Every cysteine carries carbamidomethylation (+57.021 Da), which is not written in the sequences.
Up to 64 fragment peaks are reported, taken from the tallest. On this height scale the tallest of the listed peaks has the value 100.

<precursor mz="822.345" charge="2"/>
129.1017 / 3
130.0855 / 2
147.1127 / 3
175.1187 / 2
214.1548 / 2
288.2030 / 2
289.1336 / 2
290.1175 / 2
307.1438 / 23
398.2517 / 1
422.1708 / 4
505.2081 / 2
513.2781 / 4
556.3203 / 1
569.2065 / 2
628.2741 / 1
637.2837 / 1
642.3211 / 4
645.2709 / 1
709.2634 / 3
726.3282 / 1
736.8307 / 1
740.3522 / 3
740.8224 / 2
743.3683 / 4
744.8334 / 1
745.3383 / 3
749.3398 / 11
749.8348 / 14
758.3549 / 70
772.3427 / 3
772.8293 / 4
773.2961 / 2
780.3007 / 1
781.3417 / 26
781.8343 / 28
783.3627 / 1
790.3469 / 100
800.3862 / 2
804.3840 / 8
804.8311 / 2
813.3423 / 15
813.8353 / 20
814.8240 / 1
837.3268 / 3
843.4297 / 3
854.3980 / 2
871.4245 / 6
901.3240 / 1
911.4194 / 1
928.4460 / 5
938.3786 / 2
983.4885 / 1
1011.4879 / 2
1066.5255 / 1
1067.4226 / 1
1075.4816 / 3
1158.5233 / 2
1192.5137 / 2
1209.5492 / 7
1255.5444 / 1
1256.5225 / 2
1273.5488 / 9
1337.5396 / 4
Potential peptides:
1. QLRDETGAGM[Oxidation]M[Oxidation]DCK	very high, 99%
Intensity explained: 54%
Bonds covered: 11 of 13
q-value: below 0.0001
Source protein: Elongation factor Ts, mitochondrial (EFTS, A0A9D4YQ80)
Neutral mass: 1642.675 Da
Order taken from the database: Q1-R3
Assigned peaks: 129.1017 y1-H2O | 130.0855 y1-NH3 | 147.1127 y1 | 214.1548 a2 | 289.1336 y2-H2O | 290.1175 y2-NH3 | 307.1438 y2 | 398.2517 b3 | 422.1708 y3 | 505.2081 y4-CH4SO | 513.2781 b4 | 569.2065 y4 | 642.3211 b5 | 709.2634 y6-CH4SO | 743.3683 b6 | 780.3007 y7-CH4SO | 783.3627 b7-NH3 | 790.3469 precursor-CH4SO 2+ | 800.3862 b7 | 813.3423 precursor-H2O 2+ | 813.8353 precursor-NH3 2+ | 837.3268 y8-CH4SO | 843.4297 a8 | 854.3980 b8-NH3 | 871.4245 b8 | 901.3240 y8 | 911.4194 b9-NH3 | 928.4460 b9 | 1011.4879 b10-CH4SO | 1075.4816 b10 | 1158.5233 b11-CH4SO | 1273.5488 b12-CH4SO | 1337.5396 b12

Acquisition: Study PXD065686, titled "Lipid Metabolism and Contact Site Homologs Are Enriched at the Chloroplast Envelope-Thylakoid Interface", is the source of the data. The material is from Lathyrus oleraceus. Proteins were subjected to digestion with trypsin. The mass spectrometer used for acquisition was Orbitrap Eclipse.